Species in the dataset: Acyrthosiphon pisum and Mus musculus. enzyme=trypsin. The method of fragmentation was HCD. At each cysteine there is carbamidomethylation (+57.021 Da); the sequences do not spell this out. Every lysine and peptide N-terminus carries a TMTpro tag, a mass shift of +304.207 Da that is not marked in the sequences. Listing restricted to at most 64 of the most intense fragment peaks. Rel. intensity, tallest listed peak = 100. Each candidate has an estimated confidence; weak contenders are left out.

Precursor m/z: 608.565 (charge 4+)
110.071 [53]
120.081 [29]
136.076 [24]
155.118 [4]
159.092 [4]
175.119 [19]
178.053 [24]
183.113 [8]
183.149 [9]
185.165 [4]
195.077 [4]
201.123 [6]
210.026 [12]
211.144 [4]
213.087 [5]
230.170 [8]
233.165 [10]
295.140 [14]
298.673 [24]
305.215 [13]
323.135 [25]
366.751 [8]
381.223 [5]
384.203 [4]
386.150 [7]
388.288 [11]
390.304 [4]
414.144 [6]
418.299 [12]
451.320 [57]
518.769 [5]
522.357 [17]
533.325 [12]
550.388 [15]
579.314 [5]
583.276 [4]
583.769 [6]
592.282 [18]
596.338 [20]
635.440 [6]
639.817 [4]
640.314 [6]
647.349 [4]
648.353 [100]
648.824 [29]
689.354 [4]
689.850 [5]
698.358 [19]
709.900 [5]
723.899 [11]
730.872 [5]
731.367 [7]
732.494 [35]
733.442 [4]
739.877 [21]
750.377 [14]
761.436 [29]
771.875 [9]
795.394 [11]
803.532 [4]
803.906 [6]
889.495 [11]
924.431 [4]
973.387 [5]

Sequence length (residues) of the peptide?
It has 17 residues.

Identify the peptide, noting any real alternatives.
IDDLQM[Oxidation]VLNQTEDHRQR, probability 99%

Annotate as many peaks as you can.
ion	m/z
immonium H	110.071
y1	175.119
y4²⁺	298.673
whole tag	305.215
a1	390.304
b1	418.299
b2	533.325
y4-NH3	579.314
y9-H2O²⁺	583.276
y9-NH3²⁺	583.769
y9²⁺	592.282
y4	596.338
y10-H2O²⁺	639.817
y10-NH3²⁺	640.314
b3	648.353
y10²⁺	648.824
y11-H2O²⁺	689.354
y11-NH3²⁺	689.850
y11²⁺	698.358
a4	733.442
y12-CH4SO²⁺	739.877
b4	761.436
y12²⁺	771.875
b5	889.495
y7-NH3	924.431

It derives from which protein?
V-type proton ATPase 116 kDa subunit a 1 (Atp6v0a1, Q9Z1G4, Mus musculus), residues 272 to 288.

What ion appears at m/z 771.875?
That's y12²⁺ at m/z 771.875, in other words the last 12 residues (MVLNQTEDHRQR), charge 2+.

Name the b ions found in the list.
b1, b2, b3, b4 and b5.

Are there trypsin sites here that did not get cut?
Missed cleavage count: 1; located after R15.